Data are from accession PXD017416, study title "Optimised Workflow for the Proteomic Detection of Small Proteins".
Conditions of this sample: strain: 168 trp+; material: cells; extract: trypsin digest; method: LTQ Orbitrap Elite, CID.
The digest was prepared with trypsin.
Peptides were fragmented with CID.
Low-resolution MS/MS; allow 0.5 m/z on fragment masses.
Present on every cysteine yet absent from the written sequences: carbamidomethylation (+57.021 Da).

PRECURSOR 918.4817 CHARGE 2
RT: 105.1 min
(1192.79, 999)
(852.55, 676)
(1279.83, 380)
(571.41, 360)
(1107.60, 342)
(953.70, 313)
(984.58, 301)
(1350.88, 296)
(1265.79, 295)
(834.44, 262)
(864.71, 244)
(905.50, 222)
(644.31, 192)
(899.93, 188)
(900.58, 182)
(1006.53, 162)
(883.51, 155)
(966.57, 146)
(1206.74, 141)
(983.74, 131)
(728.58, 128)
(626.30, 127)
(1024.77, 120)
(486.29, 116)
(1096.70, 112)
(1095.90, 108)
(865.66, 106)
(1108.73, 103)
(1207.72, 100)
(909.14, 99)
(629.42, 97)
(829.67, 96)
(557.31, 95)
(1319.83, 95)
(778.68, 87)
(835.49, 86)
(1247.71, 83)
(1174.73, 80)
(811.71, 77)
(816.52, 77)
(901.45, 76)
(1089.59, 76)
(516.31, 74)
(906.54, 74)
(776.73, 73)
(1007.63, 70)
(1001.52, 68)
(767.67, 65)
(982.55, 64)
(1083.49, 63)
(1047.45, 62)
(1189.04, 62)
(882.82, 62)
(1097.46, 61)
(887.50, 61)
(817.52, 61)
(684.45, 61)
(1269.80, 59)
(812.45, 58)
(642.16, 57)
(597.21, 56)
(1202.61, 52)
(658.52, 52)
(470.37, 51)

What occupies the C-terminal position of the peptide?
Residue: arginine (R).

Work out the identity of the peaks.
{"y5": 571.41, "y6": 684.45, "y8": 852.55, "y9": 953.70, "y10": 1024.77, "y12": 1192.79, "y13": 1279.83, "y14": 1350.88, "b5": 486.29, "b6": 557.31, "b7": 644.31, "b9": 812.45, "b10": 883.51, "b11": 984.58, "b14": 1265.79, "y12-18": 1174.73, "b7-18": 626.30, "b11-18": 966.57, "b14-18": 1247.71}

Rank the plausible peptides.
DGEAIASPAATPALPDIAR (secure, 99%)

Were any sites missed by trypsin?
There are none.